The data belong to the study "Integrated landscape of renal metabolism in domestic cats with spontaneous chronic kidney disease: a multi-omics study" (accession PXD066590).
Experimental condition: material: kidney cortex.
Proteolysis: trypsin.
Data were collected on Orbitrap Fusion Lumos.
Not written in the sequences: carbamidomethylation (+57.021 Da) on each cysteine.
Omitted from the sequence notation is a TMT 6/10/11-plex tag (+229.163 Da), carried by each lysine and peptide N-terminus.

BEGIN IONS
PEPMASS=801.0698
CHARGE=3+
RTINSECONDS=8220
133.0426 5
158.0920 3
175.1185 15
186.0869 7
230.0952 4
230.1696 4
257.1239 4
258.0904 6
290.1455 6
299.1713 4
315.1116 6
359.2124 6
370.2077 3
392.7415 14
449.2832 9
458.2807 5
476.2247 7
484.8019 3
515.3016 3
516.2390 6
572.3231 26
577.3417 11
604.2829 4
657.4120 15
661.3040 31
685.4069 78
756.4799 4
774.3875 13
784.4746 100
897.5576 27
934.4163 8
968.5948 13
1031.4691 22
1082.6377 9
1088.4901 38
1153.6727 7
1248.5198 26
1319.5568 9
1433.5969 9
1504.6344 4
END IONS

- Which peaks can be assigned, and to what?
    133.0426 Imm-C(cam)
  158.0920 y1-NH3
  175.1185 y1
  186.0869 int(AN)
  230.0952 int(PC-CO)
  230.1696 cleaved tag
  257.1239 int(ANA)
  258.0904 int(PC)
  290.1455 y2
  299.1713 int(LAN)
  315.1116 int(CGP)
  359.2124 b1
  370.2077 int(LANA)
  458.2807 b2
  476.2247 y3
  515.3016 b3
  516.2390 y8^2
  572.3231 b4
  604.2829 y4
  657.4120 a5
  661.3040 y5
  685.4069 b5
  756.4799 a6
  774.3875 y6
  784.4746 b6
  897.5576 b7
  934.4163 y7
  968.5948 b8
  1031.4691 y8
  1082.6377 b9
  1088.4901 y9
  1153.6727 b10
  1248.5198 y10
  1319.5568 y11
  1433.5969 y12
  1504.6344 y13

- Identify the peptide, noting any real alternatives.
  EVGGIVLANACGPCIGQWDR
ID confidence: almost certain

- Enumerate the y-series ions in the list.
  y1, y2, y3, y4, y5, y6, y7, y8, y9, y10, y11, y12 and y13.

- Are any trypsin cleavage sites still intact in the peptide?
  None present.

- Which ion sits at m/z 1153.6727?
  Identity of m/z 1153.6727: b10 - the first 10 residues (EVGGIVLANA), charge 1+.

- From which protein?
  Aconitate hydratase, mitochondrial (ACO2, A0ABI8ADN6), residues 445 to 464.